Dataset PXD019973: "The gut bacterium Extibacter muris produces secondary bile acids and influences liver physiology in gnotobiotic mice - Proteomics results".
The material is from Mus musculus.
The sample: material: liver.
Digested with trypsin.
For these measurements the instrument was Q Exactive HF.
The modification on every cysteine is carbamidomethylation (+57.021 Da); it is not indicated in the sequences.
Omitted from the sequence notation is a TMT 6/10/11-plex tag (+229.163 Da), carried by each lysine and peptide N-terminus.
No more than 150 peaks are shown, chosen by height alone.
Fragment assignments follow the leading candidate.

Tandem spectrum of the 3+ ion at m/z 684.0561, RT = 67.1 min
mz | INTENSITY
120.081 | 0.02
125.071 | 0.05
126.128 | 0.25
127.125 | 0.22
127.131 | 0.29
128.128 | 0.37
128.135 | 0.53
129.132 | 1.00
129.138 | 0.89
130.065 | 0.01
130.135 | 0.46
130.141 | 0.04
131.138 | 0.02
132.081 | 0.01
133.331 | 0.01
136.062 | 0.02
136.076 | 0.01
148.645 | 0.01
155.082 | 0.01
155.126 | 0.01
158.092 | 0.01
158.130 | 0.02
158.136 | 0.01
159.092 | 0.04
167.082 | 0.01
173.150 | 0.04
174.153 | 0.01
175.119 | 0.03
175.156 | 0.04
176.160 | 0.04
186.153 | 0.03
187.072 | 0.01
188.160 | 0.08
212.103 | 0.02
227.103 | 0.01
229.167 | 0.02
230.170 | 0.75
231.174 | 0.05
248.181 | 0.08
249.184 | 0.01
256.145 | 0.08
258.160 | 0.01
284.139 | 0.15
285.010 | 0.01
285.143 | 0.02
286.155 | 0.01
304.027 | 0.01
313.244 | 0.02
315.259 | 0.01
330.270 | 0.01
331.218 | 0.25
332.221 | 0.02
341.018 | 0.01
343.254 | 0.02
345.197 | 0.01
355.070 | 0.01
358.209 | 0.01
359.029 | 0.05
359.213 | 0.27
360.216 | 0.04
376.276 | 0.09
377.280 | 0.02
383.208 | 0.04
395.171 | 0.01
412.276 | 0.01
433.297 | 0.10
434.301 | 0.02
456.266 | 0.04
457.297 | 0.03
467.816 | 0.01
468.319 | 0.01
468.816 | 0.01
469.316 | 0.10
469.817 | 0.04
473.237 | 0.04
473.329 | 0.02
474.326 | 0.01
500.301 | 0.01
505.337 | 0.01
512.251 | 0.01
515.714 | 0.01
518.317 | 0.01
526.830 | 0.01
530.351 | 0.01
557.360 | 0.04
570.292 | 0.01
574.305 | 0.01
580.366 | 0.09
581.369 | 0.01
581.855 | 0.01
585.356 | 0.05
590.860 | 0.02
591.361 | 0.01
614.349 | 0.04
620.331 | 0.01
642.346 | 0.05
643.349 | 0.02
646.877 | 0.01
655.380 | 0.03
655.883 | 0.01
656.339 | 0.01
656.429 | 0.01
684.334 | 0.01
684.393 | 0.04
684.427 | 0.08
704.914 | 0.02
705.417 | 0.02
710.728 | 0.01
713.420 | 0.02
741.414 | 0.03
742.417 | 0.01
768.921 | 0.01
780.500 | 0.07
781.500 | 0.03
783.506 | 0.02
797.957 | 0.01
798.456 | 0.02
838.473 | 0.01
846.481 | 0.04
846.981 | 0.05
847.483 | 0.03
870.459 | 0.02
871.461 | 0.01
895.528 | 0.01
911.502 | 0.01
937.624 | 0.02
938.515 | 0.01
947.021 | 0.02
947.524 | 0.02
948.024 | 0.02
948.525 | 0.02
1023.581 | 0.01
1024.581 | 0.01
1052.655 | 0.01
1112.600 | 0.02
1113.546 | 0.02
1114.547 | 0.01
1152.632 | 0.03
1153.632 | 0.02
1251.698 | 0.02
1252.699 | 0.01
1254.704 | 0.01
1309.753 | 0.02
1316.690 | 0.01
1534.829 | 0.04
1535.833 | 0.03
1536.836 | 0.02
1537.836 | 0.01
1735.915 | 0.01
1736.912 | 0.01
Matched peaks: 376.276 is y1; 433.297 is y2; 580.366 is y3; 937.624 is y4; 469.316 is y4^2; 1052.655 is y5; 526.830 is y5^2; 590.860 is y6^2; 1309.753 is y7; 655.380 is y7^2; 704.914 is y8^2; 797.957 is y9^2; 846.481 is y10^2; 359.213 is b1; 456.266 is b2; 642.346 is b3; 741.414 is b4; 870.459 is b5; 1113.546 is b7; 518.317 is y5-17^2; 581.855 is y6-18^2; 331.218 is a1; 614.349 is a3; 713.420 is a4; 383.208 is PWV internal; 512.251 is PWVE internal; 120.081 is imm(F); 159.092 is imm(W); 230.170 is intact tag; 126.128 is tag reporter; 127.125 is tag reporter; 127.131 is tag reporter; 128.128 is tag reporter; 128.135 is tag reporter; 129.132 is tag reporter; 129.138 is tag reporter; 130.135 is tag reporter; 130.141 is tag reporter; 131.138 is tag reporter; 231.174 is intact tag 13C; 332.221 is a1 13C; 360.216 is b1 13C; 377.280 is y1 13C; 434.301 is y2 13C; 469.817 is y4^2 13C; 581.369 is y3 13C; 591.361 is y6^2 13C; 643.349 is b3 13C; 655.883 is y7^2 13C; 705.417 is y8^2 13C; 742.417 is b4 13C; 846.981 is y10^2 13C; 847.483 is y10^2 13C2; 871.461 is b5 13C; 1114.547 is b7 13C
Putative IDs: {"EPWVEQDKFGK": "99%"}
Mods: only the fixed ones
Formula: C87[13C]12H151N18[15N]3O25
Precursor error: -1.9 ppm
Explained intensity: 77%
Bond coverage: 10 of 10
Source protein: 4-hydroxyphenylpyruvate dioxygenase (Hpd, P49429)
Neutral mass: 2049.146 Da